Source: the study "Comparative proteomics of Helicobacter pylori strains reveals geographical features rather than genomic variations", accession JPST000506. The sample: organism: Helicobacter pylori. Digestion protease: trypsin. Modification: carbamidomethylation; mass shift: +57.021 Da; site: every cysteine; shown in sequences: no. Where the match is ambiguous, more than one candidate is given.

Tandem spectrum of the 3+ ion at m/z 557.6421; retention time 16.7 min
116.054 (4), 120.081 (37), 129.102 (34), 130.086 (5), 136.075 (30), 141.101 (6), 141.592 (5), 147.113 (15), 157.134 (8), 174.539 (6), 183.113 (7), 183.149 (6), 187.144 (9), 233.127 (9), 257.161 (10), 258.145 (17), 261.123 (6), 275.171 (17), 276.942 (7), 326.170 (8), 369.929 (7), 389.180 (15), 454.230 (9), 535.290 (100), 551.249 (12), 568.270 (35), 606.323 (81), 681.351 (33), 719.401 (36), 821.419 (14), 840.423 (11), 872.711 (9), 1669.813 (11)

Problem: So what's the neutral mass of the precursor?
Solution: 1669.904 Da; that is (m/z − 1.00728) times 3.

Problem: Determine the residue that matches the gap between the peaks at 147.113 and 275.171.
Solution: Here the gap is 128.058, a match for glutamine (Q) with its residue mass of 128.059.

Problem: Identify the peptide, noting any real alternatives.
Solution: {"PLDQNLSAIIAPYQK": "99%"}

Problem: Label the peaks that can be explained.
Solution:
129.102 → y(1)-H2O
130.086 → y(1)-NH3
136.075 → imm(Y)
147.113 → y(1)
183.149 → a(2)
233.127 → internal-PY-CO
257.161 → y(2)-H2O
258.145 → y(2)-NH3
261.123 → internal-PY
275.171 → y(2)
326.170 → b(3)
389.180 → internal-PYQ
454.230 → b(4)
535.290 → y(4)
551.249 → b(5)-NH3
568.270 → b(5)
606.323 → y(5)
681.351 → b(6)
719.401 → y(6)
821.419 → b(8)-H2O

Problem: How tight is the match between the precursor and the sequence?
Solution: Error +0.3 ppm vs. calculated m/z 557.6419.

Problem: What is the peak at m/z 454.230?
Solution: m/z 454.230, ion b(4), the first 4 residues (PLDQ), charge 1+.

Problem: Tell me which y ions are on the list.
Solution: y1, y2, y4, y5 and y6.